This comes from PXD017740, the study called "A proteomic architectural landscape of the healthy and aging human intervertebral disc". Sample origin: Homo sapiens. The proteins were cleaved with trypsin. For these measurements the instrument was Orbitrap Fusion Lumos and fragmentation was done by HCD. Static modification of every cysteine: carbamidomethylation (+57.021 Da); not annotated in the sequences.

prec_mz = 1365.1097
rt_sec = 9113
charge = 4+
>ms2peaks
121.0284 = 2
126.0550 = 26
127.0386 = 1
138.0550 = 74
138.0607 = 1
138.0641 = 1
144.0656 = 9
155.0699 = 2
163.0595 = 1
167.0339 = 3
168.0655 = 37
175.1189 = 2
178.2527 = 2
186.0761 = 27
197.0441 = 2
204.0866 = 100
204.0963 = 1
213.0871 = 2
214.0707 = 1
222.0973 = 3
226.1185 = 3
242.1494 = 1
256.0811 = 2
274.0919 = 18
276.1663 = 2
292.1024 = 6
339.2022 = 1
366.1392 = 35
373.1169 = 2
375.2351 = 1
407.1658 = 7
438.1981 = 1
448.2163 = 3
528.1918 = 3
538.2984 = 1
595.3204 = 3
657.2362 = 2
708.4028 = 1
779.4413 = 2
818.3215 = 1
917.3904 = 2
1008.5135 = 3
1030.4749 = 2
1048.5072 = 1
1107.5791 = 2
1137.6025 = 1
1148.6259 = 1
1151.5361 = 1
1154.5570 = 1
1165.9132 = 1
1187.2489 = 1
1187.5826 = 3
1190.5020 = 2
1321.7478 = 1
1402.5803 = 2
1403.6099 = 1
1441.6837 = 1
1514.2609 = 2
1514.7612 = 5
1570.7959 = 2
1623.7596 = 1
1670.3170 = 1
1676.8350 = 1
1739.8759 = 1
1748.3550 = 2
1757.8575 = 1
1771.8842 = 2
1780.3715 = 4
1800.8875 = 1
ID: no reliable match
Neutral mass: 5456.410 Da